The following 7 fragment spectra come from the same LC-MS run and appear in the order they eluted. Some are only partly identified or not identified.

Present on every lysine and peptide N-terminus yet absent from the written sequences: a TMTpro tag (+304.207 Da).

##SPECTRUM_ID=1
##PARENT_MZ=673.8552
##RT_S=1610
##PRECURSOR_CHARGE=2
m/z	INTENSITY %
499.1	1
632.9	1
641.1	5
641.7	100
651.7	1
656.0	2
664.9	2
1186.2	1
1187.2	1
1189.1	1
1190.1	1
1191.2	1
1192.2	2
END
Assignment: SM(ox)QQTYIR (60%); else another sequence or form (40%)
Precursor neutral mass: 1345.696 Da
Assigned peaks:
664.9,precursor-H2O(2+)

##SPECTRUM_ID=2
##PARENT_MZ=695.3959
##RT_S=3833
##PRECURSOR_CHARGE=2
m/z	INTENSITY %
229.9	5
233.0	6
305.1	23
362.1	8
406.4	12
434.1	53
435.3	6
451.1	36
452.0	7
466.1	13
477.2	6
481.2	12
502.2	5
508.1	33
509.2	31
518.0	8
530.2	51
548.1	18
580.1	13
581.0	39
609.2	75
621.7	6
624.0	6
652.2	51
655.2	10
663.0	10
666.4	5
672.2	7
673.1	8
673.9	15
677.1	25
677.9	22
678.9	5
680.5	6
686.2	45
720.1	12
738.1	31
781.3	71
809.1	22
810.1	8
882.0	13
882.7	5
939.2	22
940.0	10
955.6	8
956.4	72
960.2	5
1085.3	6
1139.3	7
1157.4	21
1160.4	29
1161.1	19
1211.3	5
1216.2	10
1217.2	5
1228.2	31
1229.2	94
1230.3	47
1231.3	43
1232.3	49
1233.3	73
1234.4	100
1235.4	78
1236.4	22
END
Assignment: EFAETGK (99%)
Precursor neutral mass: 1388.777 Da
Assigned peaks:
434.1,b(1)
435.3,b(1) isotope
451.1,y(1)
452.0,y(1) isotope
508.1,y(2)
581.0,b(2)
609.2,y(3)
624.0,a(3)
652.2,b(3)
686.2,precursor-H2O(2+)
720.1,y(4)-H2O
738.1,y(4)
781.3,b(4)
809.1,y(5)
810.1,y(5) isotope
939.2,b(6)
940.0,b(6) isotope
956.4,y(6)

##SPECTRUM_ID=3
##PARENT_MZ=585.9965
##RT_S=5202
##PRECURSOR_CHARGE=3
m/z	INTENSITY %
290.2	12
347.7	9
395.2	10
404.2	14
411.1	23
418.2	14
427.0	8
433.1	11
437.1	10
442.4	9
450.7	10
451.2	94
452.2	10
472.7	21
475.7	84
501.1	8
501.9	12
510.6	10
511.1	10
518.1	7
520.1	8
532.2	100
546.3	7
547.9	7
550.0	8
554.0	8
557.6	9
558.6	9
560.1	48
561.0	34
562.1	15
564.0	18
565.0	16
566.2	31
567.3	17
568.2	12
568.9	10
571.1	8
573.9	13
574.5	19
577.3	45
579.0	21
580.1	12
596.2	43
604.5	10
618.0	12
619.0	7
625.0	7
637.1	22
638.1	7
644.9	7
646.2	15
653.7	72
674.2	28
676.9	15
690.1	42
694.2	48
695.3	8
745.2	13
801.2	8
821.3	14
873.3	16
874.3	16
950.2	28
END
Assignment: LPQTEM(ox)VADK (90%)
Precursor neutral mass: 1754.968 Da
Assigned peaks:
418.2,b(1)
433.1,y(1)-H2O or y(5)-H2O(2+)
437.1,b(5)(2+)
442.4,y(5)(2+)
451.2,y(1)
452.2,y(1) isotope
501.9,b(6)-H2O(2+)
510.6,b(6)(2+)
560.1,b(7)(2+)
566.2,y(2)
596.2,b(8)(2+)
637.1,y(3)
638.1,y(3) isotope
653.7,b(9)(2+)
873.3,b(5)

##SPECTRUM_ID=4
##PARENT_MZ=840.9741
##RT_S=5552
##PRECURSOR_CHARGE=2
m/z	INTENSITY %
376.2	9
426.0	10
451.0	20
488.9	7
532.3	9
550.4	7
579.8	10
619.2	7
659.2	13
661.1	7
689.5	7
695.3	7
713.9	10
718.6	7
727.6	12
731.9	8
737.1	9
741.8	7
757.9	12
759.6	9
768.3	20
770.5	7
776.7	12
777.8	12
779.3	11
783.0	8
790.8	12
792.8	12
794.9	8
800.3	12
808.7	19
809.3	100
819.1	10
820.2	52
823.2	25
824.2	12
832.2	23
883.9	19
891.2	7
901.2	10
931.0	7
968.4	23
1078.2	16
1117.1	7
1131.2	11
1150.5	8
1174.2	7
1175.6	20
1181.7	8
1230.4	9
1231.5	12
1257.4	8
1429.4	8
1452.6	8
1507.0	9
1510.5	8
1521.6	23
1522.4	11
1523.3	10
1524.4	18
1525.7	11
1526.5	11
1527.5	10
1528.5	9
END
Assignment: AGVYSADYVK (90%)
Precursor neutral mass: 1679.934 Da
Assigned peaks:
376.2,b(1)
451.0,y(1)
532.3,b(3) or y(2)-H2O
550.4,y(2)
968.4,b(7) or y(6)-H2O
1131.2,b(8)
1230.4,b(9)
1231.5,y(8)-NH3

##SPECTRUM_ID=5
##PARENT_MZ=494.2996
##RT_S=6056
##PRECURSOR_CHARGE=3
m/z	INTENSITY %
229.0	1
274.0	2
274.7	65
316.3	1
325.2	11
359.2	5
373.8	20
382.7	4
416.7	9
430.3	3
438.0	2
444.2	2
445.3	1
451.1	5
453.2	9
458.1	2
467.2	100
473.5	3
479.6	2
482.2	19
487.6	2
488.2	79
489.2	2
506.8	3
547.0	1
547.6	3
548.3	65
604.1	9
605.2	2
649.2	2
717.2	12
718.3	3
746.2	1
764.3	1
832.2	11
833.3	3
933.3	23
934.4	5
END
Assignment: EGLLDTPK (99%)
Precursor neutral mass: 1479.877 Da
Assigned peaks:
274.7,y(2)(2+)
325.2,y(3)(2+)
359.2,b(4)(2+)
373.8,y(4)-H2O(2+)
382.7,y(4)(2+)
416.7,b(5)(2+)
430.3,y(5)-H2O(2+)
451.1,y(1)
458.1,b(6)-H2O(2+)
467.2,b(6)(2+)
488.2,precursor-H2O(3+)
506.8,b(7)-H2O(2+)
548.3,y(2)
604.1,b(3)
605.2,b(3) isotope
649.2,y(3)
717.2,b(4)
718.3,b(4) isotope
764.3,y(4)
832.2,b(5)
833.3,b(5) isotope
933.3,b(6)
934.4,b(6) isotope

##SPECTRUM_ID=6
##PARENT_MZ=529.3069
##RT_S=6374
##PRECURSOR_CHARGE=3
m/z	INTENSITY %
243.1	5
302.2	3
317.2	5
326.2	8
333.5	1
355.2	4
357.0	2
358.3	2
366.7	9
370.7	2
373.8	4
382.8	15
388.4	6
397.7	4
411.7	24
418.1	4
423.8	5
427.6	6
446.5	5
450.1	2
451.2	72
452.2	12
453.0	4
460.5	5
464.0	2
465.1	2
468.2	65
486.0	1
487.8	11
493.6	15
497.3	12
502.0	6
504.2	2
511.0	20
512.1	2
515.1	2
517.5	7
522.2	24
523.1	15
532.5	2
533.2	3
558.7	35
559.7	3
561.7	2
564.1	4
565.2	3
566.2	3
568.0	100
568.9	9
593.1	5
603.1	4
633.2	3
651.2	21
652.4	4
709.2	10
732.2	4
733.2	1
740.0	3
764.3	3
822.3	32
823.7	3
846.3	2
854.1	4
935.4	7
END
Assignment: M(ox)ADAILEAK (99%)
Precursor neutral mass: 1584.899 Da
Assigned peaks:
355.2,b(4)(2+)
382.8,y(4)(2+)
411.7,b(5)(2+)
451.2,y(1)
452.2,y(1) isotope
468.2,b(6)(2+)
504.2,y(2)-H2O
522.2,y(2)
568.0,y(8)(2+) or b(8)(2+)
633.2,y(3)-H2O
651.2,y(3)
709.2,b(4)
764.3,y(4)
822.3,b(5)
935.4,b(6)

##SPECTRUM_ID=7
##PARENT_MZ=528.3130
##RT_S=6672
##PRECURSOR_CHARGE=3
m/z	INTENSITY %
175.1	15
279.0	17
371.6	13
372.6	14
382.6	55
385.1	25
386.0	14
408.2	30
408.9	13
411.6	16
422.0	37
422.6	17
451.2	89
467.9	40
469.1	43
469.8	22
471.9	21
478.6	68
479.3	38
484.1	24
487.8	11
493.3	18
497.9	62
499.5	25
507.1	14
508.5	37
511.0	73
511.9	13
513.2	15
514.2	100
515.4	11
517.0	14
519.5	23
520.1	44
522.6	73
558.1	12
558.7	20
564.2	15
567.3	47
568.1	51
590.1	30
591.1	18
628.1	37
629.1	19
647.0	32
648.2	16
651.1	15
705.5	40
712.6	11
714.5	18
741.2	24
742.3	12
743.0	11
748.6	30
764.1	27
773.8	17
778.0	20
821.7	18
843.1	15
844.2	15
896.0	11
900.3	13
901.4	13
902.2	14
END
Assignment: NGIGPVIDQPIR (90%)
Precursor neutral mass: 1581.917 Da
Assigned peaks:
175.1,y(1)
422.0,b(6)(2+)
478.6,b(7)(2+)
497.9,y(9)(2+)
513.2,y(4)
522.6,precursor-H2O(3+)
628.1,y(5)
629.1,y(5) isotope

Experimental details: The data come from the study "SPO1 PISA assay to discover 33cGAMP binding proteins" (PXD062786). The sample was prepared from Bacillus phage SPO1. Experimental condition: material: phage-infected cell lysate; extract: soluble protein after heat treatment (PISA); multiplexed conditions: buffer control, 3′3′-cGAMP 200 µM, 3′3′-cGG 200 µM; heat gradient 48–58 °C. The sample was digested using trypsin. MS/MS on Orbitrap Eclipse, fragmentation by CID. Fragment m/z values are accurate only to about 0.5.